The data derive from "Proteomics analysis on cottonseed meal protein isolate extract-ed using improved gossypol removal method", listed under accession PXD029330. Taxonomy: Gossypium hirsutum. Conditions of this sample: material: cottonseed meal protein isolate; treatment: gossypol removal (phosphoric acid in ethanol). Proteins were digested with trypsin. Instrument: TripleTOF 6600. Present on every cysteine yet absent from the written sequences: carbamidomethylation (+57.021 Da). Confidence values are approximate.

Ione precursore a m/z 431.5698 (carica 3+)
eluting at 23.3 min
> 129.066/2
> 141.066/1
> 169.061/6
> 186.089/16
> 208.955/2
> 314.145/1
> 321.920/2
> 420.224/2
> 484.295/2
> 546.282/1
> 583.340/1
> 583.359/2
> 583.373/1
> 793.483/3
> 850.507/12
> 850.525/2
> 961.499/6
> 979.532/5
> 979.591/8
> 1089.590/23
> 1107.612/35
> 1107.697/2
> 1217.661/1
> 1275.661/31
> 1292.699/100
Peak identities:
* 484.30 = y_4+
* 583.36 = y_5+ +V
* 793.48 = y_7+ +PI
* 850.51 = y_8+ +G
* 1107.61 = y_10+ +QE
* 186.09 = b_2+ +GQ
* 314.15 = b_3+ +Q
* 1089.59 = y_10-H2O+
* 1217.66 = y_11-H2O+
* 169.06 = b_2-NH3+
* 1292.70 = prec+
First choice: GQQEGPIVHVTK 0.99
Mods: none
Calculated mass: 1291.6884 Da
Precursor mass error: -0.7 ppm
Cleavages seen: 6 of 11
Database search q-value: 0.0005
Neutral mass: 1291.688 Da
Residues the ladder does not order: G1-Q2, P6-I7, H9-K12